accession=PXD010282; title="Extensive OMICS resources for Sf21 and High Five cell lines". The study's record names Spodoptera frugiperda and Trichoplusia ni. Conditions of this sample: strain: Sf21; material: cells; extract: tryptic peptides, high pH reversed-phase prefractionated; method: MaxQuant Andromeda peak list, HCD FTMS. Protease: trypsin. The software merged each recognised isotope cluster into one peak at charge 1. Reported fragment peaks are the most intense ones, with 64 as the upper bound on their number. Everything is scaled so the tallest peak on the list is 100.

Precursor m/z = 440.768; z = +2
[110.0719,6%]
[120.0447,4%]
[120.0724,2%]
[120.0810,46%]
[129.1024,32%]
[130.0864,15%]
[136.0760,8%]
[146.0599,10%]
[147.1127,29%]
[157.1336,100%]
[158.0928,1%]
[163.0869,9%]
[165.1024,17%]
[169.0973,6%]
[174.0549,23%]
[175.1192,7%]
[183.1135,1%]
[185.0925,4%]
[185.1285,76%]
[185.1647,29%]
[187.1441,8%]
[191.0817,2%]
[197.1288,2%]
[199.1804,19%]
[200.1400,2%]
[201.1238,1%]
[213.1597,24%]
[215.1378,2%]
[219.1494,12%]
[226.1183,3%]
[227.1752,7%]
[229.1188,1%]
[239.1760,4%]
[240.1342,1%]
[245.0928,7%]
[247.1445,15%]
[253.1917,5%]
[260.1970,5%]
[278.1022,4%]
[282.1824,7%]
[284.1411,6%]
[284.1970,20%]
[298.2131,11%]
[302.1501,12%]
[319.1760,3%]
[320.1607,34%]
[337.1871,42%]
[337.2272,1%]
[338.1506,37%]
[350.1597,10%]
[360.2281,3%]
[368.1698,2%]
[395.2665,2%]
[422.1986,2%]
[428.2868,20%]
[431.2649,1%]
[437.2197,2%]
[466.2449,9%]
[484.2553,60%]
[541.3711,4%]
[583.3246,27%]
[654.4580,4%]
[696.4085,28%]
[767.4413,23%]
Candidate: LALVFW(+3.99)K (prob. 0.90)
Explained intensity: 74% | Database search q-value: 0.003 | Stretches of unproven order: none
Peak labels: F immonium 120.0810; y1-H2O 129.1024; y1-NH3 130.0864; y1 147.1127; a2 157.1336; b2 185.1285; int LV-CO 185.1647; int LV 213.1597; int VF-CO 219.1494; int VF 247.1445; int ALV 284.1970; b3 298.2131; y2-H2O 319.1760; y2-NH3 320.1607; y2 337.1871; int FW(+3.99) 338.1506; int LVF 360.2281; int ALVF 431.2649; int VFW(+3.99) 437.2197; y3-H2O 466.2449; y3 484.2553; y4 583.3246; y5 696.4085; y6 767.4413